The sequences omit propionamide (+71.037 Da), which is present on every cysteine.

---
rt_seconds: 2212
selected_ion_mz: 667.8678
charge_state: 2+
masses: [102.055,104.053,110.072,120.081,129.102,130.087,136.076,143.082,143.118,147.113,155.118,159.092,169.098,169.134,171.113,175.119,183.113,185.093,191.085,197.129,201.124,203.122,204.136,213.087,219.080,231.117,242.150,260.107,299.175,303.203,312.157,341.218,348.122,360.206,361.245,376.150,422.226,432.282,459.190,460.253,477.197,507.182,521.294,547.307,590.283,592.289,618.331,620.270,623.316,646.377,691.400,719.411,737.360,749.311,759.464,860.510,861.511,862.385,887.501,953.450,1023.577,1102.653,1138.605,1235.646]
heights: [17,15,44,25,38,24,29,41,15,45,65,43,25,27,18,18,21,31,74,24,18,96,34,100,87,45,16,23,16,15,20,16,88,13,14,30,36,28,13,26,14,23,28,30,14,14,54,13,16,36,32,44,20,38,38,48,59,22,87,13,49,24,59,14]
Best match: VPDYTLVDATIK
Match confidence: 99%
Monoisotopic mass: 1333.7129 Da | Error: +6.1 ppm | Explained intensity: 29% | Bond coverage: 10 of 11 | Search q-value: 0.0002
Ion assignments:
147.113: y1
361.245: y3
432.282: y4
547.307: y5
646.377: y6
759.464: y7
860.510: y8
1023.577: y9
1138.605: y10
1235.646: y11
618.331: y11(2+)
197.129: b2
312.157: b3
129.102: y1-H2O
130.087: y1-NH3
169.134: a2
376.150: int. PDY
477.197: int. PDYT
590.283: int. PDYTL
136.076: imm Y
Probably mixed in: VMAGLGIAVVSTSK (2+), giving b2 231.117, y4 422.226, y5 521.294, y7 691.400, y9 861.511, y12 1102.653

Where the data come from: Proteins were cut into peptides with trypsin. Run on Q Exactive.